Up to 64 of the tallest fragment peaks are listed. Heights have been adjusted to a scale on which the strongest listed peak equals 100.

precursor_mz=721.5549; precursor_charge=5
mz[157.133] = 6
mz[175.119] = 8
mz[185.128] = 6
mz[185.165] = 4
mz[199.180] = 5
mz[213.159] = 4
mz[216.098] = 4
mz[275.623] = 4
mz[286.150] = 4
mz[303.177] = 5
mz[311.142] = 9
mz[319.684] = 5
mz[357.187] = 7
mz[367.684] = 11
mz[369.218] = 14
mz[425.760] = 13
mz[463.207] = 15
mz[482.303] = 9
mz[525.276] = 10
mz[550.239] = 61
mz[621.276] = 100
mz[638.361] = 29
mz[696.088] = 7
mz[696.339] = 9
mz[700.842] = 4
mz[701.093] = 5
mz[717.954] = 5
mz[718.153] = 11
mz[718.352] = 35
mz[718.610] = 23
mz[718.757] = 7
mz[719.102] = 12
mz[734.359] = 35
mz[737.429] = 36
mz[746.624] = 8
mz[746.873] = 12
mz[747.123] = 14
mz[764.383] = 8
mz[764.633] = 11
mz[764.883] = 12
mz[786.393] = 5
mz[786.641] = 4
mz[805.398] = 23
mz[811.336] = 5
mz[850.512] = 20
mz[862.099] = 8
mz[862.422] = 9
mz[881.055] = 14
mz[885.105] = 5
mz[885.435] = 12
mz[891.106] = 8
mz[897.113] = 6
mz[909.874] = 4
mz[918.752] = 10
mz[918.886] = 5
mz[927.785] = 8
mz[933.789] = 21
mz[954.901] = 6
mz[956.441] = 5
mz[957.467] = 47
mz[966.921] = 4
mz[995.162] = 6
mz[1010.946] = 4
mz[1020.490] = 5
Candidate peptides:
#1 KNNPAIVIIGNNGQIHYDHQNDGASQALASC[Carbamidomethyl]QR - 0.90
Modifications: carbamidomethylation on C31
Formula: C150H239N51O51S
Precursor error: -0.4 ppm
Share of listed intensity explained: 74%
Order taken from the database: K1-N3, P4-A5, G10-A24
Assigned peaks:
| m/z | ion |
|---|---|
| 175.119 | y1 |
| 303.177 | y2 |
| 463.207 | y3 |
| 550.239 | y4 |
| 275.623 | y4++ |
| 621.276 | y5 |
| 311.142 | y5++ |
| 734.359 | y6 |
| 367.684 | y6++ |
| 805.398 | y7 |
| 1020.490 | y9 |
| 881.055 | y24+++ |
| 918.752 | y25+++ |
| 956.441 | y26+++ |
| 357.187 | b3 |
| 525.276 | b5 |
| 638.361 | b6 |
| 319.684 | b6++ |
| 737.429 | b7 |
| 369.218 | b7++ |
| 850.512 | b8 |
| 425.760 | b8++ |
| 482.303 | b9++ |
| 862.099 | b24+++ |
| 891.106 | b25+++ |
| 933.789 | b26+++ |
| 957.467 | b27+++ |
| 995.162 | b28+++ |
| 286.150 | y2-NH3 |
| 717.954 | p-H2O^5 |
| 718.153 | p-NH3^5 |
| 157.133 | AI-CO internal |
| 185.128 | AI internal |
| 185.165 | IV-CO internal |
| 213.159 | IV internal |
| 216.098 | SQ internal |
| 718.352 | p-NH3^5 M+1 |

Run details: Digestion: trypsin. Note that fragmentation was by HCD.